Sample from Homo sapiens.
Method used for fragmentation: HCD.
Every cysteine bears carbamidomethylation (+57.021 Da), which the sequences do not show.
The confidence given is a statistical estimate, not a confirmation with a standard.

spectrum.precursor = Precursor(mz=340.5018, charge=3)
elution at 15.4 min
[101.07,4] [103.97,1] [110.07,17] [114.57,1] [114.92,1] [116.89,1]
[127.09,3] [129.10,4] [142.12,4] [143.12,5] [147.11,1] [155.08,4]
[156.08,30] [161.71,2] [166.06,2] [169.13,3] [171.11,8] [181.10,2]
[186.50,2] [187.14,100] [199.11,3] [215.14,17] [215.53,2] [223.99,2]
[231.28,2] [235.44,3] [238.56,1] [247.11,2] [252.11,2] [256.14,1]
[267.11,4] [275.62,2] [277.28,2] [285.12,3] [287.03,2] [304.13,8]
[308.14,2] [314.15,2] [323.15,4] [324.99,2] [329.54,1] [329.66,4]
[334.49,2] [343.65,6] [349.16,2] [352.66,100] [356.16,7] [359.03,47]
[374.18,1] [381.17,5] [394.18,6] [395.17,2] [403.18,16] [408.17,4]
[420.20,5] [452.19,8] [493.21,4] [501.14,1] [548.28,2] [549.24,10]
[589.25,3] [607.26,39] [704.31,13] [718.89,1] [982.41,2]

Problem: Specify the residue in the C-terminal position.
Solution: Histidine, i.e. H.

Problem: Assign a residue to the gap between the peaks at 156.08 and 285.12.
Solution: The two peaks differ by 129.04; this matches glutamate (E), residue mass 129.04.

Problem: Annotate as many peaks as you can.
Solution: 156.08 is y1 +H | 285.12 is y2 +E | 356.16 is y3 +A | 493.21 is y4 +H | 247.11 is y4^2 | 275.62 is y5^2 +G | 607.26 is y6 +G | 304.13 is y6^2 | 704.31 is y7 +P | 352.66 is y7^2 | 235.44 is y7^3 | 403.18 is y8^2 +T | 215.14 is b2 +TL | 267.11 is y2-H2O | 589.25 is y6-H2O | 343.65 is y7-H2O^2 | 394.18 is y8-H2O^2 | 187.14 is a2 | 334.49 is parent-H2O^3 | 127.09 is int(PG-CO) | 155.08 is int(PG) | 171.11 is int(TP-CO) | 181.10 is int(TP-H2O) | 199.11 is int(TP) | 252.11 is int(GGH) | 323.15 is int(GGHA) | 349.16 is int(PGGH) | 395.17 is int(GHAE) | 420.20 is int(PGGHA) | 549.24 is int(PGGHAE) | 110.07 is immonium H

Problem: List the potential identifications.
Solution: TLTPGGHAEH (99%)